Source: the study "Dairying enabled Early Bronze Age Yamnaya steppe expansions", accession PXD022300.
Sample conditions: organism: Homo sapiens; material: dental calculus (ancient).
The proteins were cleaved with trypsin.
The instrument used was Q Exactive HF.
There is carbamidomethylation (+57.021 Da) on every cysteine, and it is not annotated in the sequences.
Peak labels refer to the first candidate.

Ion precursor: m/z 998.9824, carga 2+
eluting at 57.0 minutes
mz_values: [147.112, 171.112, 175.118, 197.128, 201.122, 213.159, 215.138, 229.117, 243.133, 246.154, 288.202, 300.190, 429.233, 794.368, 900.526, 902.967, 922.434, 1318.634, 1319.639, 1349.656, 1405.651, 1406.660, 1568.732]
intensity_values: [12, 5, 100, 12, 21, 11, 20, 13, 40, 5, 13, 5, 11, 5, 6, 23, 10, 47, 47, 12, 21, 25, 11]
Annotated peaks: y1+ = 175.118, internal VL = 213.159, internal LE-CO = 215.138, internal LE = 243.133, b3+ = 300.190, b4+ = 429.233, y7+ = 794.368, y8+ = 922.434, y12+ = 1318.634, y12+ isotope = 1319.639, y14+ = 1568.732
Match: SVLEYSPDALQEAAQGYR (fairly confident, 90%)
Modified residues: none
Calculated monoisotopic mass: 1995.9538 Da
Backbone bonds with an ion: 6 of 17
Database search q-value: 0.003
Order not shown by the fragments: S1-L3, Y5-S6, P7-L10, E12-Y17